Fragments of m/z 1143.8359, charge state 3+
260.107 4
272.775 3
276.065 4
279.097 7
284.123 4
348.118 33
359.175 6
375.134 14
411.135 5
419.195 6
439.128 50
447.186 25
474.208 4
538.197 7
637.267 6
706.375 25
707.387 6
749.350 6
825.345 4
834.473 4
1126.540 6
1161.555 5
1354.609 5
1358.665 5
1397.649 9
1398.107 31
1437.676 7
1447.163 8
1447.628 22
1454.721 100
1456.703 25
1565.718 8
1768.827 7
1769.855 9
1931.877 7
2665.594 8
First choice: YDC[+57.0215]VVSADDGGMVEYWQPSGSYEKPESVFK
Confidence: very likely
Mods: carbamidomethylation on C3 | Bond coverage: 8 of 29 | Source protein: Peptidyl-prolyl cis-trans isomerase-like 1 (SMACR_08479, A0A8S8ZM79) | Organism: Sordaria macrospora | Precursor neutral mass: 3428.486 Da
Ions assigned:
* 260.107 = internal-C[+57.0215]V
* 276.065 = internal-DC[+57.0215]
* 279.097 = b2
* 359.175 = internal-C[+57.0215]VV
* 375.134 = internal-DC[+57.0215]V
* 411.135 = a3
* 439.128 = b3
* 538.197 = b4
* 637.267 = b5
* 706.375 = y6
* 834.473 = y7
* 1437.676 = y13-NH3
* 1454.721 = y13
* 1768.827 = y15

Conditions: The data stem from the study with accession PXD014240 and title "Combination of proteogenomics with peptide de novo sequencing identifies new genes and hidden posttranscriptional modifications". Sample organism: Sordaria macrospora. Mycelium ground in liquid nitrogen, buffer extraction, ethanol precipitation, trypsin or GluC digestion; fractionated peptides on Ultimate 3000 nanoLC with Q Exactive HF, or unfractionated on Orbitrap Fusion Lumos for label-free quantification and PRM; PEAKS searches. Experimental condition: strain: R19027 (wild type); genotype: wild type; genome: PRJNA391581; material: mycelium; time: 7 days; medium: BMM liquid medium; method: trypsin digestion, pH 8. Proteolysis: trypsin.